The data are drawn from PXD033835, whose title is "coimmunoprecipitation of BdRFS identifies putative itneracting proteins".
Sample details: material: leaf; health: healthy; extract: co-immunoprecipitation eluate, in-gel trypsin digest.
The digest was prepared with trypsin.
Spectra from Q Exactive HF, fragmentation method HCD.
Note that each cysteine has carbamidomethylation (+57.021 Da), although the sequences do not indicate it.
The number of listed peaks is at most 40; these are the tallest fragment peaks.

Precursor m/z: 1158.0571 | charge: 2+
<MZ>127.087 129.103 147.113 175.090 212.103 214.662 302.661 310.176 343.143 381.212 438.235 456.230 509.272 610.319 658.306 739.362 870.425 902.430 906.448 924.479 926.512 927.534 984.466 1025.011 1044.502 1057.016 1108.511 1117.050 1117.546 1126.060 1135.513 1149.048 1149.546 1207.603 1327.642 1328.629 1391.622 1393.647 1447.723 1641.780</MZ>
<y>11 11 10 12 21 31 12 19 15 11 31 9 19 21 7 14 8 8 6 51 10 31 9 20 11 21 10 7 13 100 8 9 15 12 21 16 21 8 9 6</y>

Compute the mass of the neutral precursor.
From (m/z − 1.00728) × 2 we get 2314.100 Da.

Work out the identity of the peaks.
y1 (147.113); y2 (310.176); y3 (381.212); y4 (438.235); y5 (509.272); y6 (610.319); y7 (739.362); y9 (924.479); y12 (1207.603); y19^2 (1057.016); b6 (658.306); b9 (1108.511); b12 (1391.622); y1-H2O (129.103); y19-CH4SO^2 (1025.011); b15-CH4SO (1641.780); a2 (175.090); precursor-CH4SO^2 (1126.060); precursor-H2O^2 (1149.048); precursor-NH3^2 (1149.546); internal PN (212.103); internal MPN (343.143); internal PNML (456.230)

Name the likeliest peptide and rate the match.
{"AMPNMLM[+15.9949]FRPADGKETAGAYK": 0.85, "AMPNM[+15.9949]LMFRPADGKETAGAYK": 0.10}

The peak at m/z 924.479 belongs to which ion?
The identity of the m/z 924.479 peak is y9: the last 9 residues (GKETAGAYK), charge 1+.

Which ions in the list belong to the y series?
y1, y2, y3, y4, y5, y6, y7, y9, y12 and y19.

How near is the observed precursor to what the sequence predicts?
The error is +3.8 ppm, given a calculated m/z of 1158.0527.